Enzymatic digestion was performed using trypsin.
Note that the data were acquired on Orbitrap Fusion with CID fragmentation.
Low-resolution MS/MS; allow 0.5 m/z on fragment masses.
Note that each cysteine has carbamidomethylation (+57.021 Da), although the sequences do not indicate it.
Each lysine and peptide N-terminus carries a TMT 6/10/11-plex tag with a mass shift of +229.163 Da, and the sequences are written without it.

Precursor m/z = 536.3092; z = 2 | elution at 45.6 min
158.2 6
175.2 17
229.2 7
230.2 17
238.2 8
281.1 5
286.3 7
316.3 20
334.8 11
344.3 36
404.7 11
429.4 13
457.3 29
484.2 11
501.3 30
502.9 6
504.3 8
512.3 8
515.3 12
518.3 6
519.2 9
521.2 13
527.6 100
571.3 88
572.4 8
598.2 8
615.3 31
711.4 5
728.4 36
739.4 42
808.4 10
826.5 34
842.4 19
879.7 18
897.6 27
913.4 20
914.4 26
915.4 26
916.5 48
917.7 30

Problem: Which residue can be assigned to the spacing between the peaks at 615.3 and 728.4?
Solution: The spacing comes out at 113.1. That corresponds to leucine or isoleucine (L/I), residue mass 113.1.

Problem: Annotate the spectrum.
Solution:
175.2: y1 +R
501.3: y5
615.3: y6 +N
728.4: y7 +I
344.3: b1 +N
457.3: b2 +I
571.3: b3 +N
739.4: b5 +PA
826.5: b6 +S
897.6: b7 +A
158.2: y1-NH3
229.2: y2-NH3
484.2: y5-NH3
598.2: y6-NH3
808.4: b6-H2O
879.7: b7-H2O
316.3: a1
429.4: a2
527.6: p-H2O 2+
572.4: b3 isotope

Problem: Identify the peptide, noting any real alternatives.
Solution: NINPASAR
Probability correct: 0.99

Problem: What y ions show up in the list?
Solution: y1, y5, y6 and y7.

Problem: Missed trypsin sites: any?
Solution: None were missed.

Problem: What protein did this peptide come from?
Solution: Aconitate hydratase, mitochondrial (PAPYR_5378, A0ABQ8UQ67), residues 541 to 548 (other genes whose proteins hold it: 1).

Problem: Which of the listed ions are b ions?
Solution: b1, b2, b3, b5, b6 and b7.